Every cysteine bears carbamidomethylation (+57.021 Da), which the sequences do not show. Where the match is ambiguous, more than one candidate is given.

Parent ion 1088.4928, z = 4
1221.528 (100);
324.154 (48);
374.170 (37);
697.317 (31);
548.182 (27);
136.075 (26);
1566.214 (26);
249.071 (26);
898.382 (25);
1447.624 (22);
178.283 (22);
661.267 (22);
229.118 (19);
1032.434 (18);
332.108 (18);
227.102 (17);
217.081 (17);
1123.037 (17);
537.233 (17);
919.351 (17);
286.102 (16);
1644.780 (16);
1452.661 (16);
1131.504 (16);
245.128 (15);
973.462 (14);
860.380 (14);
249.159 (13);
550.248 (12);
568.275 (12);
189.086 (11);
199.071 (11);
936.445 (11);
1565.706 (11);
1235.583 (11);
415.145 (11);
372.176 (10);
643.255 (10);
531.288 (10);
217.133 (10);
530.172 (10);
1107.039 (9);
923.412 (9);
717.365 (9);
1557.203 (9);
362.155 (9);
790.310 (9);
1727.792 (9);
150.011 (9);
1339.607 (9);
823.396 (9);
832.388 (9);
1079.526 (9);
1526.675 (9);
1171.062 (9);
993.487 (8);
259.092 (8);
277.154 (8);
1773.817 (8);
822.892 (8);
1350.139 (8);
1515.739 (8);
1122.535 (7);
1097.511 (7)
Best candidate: DTSEDIEELVEPVAAHGPKIEEEEQEPEPPEPFEYIDD (confidence 90%)
Modified residues: none
Calculated mass: 4349.9387 Da
Precursor mass error: +0.8 ppm
Intensity explained: 74%
Cleavages seen: 12 of 37
Measured neutral mass: 4349.942 Da
Order taken from the database: D1-T2, S3-D5, E11-E26, P27-E28, P29-E31, P32-Y35
Fragment annotation:
ion	m/z
y2 +DD	249.071
y3 +I	362.155
y7	898.382
y10 +PPE	1221.528
y12 +PE	1447.624
b2 +DT	217.081
b5 +SED	548.182
b6 +I	661.267
b7 +E	790.310
b8 +E	919.351
b9 +L	1032.434
b10 +V	1131.504
b26^2	1452.661
b28^2 +PE	1565.706
b2-H2O	199.071
b3-H2O	286.102
b4-H2O	415.145
b5-H2O	530.172
b6-H2O	643.255
b28-NH3^2	1557.203
a2	189.086
PF-CO internal	217.133
EP internal	227.102
DI internal	229.118
PF internal	245.128
YI-CO internal	249.159
EE internal	259.092
YI internal	277.154
PEP internal	324.154
SED internal	332.108
IEE internal	372.176
EPF internal	374.170
PFEY internal	537.233
PEPPE internal	550.248
PPEPF internal	568.275
PPEPFE internal	697.317
Y immonium	136.075
b28^2 iso1	1566.214

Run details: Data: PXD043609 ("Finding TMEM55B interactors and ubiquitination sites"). Species of origin: Homo sapiens. Experimental condition: strain: U2OS; material: cells; genotype: overexpression of TMEM55B-GFP; extract: GFP immunoprecipitation, gel bands. The protease used was trypsin. MS instrument: Orbitrap Fusion Lumos | fragmentation: HCD.